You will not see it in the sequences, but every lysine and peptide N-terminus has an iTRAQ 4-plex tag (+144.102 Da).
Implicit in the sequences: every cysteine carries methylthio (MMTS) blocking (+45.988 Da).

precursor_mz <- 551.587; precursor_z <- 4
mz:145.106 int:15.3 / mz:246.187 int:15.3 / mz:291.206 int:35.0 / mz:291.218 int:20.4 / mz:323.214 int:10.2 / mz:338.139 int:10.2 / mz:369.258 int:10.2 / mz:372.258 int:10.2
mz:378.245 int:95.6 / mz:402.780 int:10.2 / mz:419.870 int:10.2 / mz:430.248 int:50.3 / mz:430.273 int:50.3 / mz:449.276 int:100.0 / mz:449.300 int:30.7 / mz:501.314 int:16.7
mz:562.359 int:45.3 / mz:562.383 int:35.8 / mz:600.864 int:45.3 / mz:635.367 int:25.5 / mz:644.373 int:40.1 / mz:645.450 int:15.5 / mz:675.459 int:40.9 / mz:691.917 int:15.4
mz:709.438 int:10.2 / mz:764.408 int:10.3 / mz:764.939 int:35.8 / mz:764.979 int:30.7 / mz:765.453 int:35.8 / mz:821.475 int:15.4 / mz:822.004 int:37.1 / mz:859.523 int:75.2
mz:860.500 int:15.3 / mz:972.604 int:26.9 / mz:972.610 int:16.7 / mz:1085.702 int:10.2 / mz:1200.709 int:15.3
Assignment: LKDVDIIDSLQLIASK (almost certain)
Mods: only the fixed ones
Chemical formula: C91[13C]9H175N22[15N]3O29
Explained intensity: 57%
Bonds covered: 11 of 15
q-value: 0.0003
Stretches of unproven order: L1-D3, V4-D5, L10-Q11
Peak assignments: 291.218 -> y1+; 323.214 -> b3++; 378.245 -> y2+; 449.276 -> y3+; 562.359 -> y4+; 600.864 -> b8++; 635.367 -> b9-H2O++; 644.373 -> b9++; 675.459 -> y5+; 691.917 -> b10-H2O++; 764.939 -> b11++; 821.475 -> b12++; 859.523 -> b5+; 972.604 -> b6+; 1085.702 -> b7+; 1200.709 -> b8+

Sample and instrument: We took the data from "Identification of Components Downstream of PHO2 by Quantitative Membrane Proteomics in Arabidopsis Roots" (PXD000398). Organism of origin: Arabidopsis thaliana. Recorded for this sample: material: root; fraction: SCX fraction 48. The protease here was trypsin. Instrument | TripleTOF 5600.